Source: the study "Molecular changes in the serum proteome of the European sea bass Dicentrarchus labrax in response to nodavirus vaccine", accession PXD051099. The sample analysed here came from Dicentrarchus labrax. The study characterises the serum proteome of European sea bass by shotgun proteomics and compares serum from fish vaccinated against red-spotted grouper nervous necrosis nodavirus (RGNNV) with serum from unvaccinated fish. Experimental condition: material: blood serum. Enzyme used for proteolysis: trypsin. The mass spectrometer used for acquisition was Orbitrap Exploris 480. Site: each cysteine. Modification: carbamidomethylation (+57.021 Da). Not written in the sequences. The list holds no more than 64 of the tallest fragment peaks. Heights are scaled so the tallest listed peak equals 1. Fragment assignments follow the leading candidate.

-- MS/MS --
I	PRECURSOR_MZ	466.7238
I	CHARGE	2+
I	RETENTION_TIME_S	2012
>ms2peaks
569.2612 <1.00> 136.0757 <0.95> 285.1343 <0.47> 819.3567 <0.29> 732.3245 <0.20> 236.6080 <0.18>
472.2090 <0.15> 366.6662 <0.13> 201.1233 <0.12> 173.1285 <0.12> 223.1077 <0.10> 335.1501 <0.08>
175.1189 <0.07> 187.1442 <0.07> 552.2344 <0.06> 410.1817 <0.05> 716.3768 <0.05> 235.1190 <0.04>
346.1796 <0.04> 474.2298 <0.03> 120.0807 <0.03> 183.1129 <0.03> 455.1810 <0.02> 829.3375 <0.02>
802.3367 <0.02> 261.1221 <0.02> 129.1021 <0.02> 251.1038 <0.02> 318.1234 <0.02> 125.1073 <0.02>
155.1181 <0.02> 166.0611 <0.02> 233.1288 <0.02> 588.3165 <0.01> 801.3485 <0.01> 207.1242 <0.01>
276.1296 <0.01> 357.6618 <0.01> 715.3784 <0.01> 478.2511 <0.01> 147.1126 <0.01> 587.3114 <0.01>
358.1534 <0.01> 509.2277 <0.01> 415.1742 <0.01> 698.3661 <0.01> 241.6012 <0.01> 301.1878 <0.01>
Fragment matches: 175.1189 is y1, 335.1501 is y2, 472.2090 is y3, 569.2612 is y4, 285.1343 is y4^2+, 732.3245 is y5, 366.6662 is y5^2+, 819.3567 is y6, 410.1817 is y6^2+, 201.1233 is b2, 318.1234 is y2-NH3, 455.1810 is y3-NH3, 552.2344 is y4-NH3, 358.1534 is y5-NH3^2+, 801.3485 is y6-H2O, 802.3367 is y6-NH3, 183.1129 is b2-H2O, 346.1796 is b3-H2O, 173.1285 is a2, 207.1242 is int(PH-CO), 223.1077 is int(SY-CO), 233.1288 is int(YP-CO), 235.1190 is int(PH), 251.1038 is int(SY), 261.1221 is int(YP), 136.0757 is immonium Y
Putative IDs: {"LSYPHCR": "high"}
Calculated mass: 931.4334 Da | Explained intensity: 87% | Bond coverage: 6 of 6 | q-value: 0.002 | Observed mass: 931.433 Da | Order taken from the database: none